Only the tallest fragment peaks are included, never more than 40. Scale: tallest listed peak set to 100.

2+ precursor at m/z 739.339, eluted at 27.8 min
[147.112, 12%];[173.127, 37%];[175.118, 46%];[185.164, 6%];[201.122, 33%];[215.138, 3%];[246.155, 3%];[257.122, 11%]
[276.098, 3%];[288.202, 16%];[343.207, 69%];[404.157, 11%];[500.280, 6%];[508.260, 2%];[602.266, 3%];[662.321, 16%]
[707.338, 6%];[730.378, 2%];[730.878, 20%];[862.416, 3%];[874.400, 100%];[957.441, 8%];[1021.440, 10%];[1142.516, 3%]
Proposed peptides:
  TVAGQM(ox)PDGFDPAR, high
Mods: oxidation on M6
Monoisotopic mass: 1476.6667 Da
Share of listed intensity explained: 83%
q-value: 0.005
Fragment ions:
* 175.118 = y1 +R
* 246.155 = y2 +A
* 343.207 = y3 +P
* 662.321 = y6 +GFD
* 874.400 = y8 +PD
* 1021.440 = y9 +M(ox)
* 201.122 = b2 +TV
* 957.441 = y9-CH4SO
* 1142.516 = y11-CH4SO
* 173.127 = a2
* 707.338 = prec-CH4SO++
* 257.122 = internal AGQ
* 276.098 = internal QM(ox)
* 404.157 = internal AGQM(ox)

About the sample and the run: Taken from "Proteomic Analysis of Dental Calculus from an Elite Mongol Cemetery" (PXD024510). Experimental condition: organism: Homo sapiens; material: dental calculus (archaeological); extract: SP3 protein extraction, trypsin digest. Enzyme: trypsin. Spectrometer: Q Exactive.